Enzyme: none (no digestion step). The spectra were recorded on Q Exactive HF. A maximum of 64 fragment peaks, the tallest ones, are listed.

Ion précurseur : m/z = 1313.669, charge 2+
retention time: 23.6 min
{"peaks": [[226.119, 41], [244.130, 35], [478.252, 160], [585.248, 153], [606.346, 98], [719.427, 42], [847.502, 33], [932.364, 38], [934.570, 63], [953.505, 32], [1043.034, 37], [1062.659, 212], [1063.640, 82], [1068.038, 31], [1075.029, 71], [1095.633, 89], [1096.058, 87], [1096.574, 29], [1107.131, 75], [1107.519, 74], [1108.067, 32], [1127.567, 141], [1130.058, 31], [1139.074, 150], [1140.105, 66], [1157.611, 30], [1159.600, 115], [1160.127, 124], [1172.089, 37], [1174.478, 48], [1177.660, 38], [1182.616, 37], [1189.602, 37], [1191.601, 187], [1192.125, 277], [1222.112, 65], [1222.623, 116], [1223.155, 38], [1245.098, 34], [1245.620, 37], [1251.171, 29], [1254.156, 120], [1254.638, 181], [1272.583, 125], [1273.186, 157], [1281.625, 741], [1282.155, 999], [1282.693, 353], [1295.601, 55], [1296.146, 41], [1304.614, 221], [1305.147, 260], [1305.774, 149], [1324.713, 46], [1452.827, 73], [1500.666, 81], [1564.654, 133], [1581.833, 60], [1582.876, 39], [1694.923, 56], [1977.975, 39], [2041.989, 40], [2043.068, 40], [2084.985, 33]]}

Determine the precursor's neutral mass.
Computed: 2625.323 Da. Method: (m/z − 1.00728) × 2.

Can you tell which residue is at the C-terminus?
Threonine, written T.

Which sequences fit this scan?
(ac)-SDKPDM(ox)AEIEKFDKSKLKKTET [high]

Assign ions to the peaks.
478.252 [y4], 606.346 [y5], 719.427 [y6], 847.502 [y7], 934.570 [y8], 1062.659 [y9], 1177.660 [y10], 1324.713 [y11], 1452.827 [y12], 1694.923 [y14], 1127.567 [y19^2+], 1191.601 [y20^2+], 585.248 [b5], 932.364 [b8], 1174.478 [b10], 1564.654 [b13], 1075.029 [b18^2+], 1139.074 [b19^2+], 1189.602 [b20^2+], 1254.156 [b21^2+], 1182.616 [y20-18^2+], 1500.666 [b13-64], 1130.058 [b19-18^2+], 1245.098 [b21-18^2+], 1245.620 [b21-17^2+], 1305.147 [parent-17^2+]

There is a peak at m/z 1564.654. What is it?
What appears at m/z 1564.654 is b13, namely the first 13 residues (SDKPDMAEIEKFD), charge 1+.